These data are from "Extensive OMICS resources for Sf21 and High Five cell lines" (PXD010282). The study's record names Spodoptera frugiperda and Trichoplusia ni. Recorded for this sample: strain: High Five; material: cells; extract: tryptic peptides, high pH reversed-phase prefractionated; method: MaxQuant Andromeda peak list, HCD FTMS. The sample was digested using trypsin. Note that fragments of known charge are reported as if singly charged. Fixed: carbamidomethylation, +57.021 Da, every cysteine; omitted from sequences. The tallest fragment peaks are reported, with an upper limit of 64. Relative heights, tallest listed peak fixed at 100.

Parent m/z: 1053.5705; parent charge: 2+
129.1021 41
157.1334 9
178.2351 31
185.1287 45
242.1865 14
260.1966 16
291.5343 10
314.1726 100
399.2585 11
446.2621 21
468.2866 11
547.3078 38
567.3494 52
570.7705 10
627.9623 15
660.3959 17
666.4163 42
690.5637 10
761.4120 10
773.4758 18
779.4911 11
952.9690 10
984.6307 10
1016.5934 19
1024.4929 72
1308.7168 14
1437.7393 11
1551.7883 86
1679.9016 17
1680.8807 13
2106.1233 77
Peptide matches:
#1 LAEIKNEYESGVLLTGELK: 0.99
Calculated mass: 2105.1256 Da
Mass error: +0.4 ppm
Intensity explained: 63%
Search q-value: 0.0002
From protein: Tryptophan--tRNA ligase, cytoplasmic (LOC113498613, A0A7E5W1V2)
Protein's organism: Trichoplusia ni
Observed mass: 2105.126 Da
Assignments:
* 129.10 = y1-H2O
* 157.13 = a2
* 185.13 = b2
* 242.19 = y2-H2O
* 260.20 = y2
* 314.17 = b3
* 446.26 = y4
* 547.31 = y5
* 660.40 = y6
* 773.48 = y7
* 1016.59 = y10
* 1308.72 = y12
* 1437.74 = y13
* 1551.79 = y14
* 1679.90 = y15
* 2106.12 = parent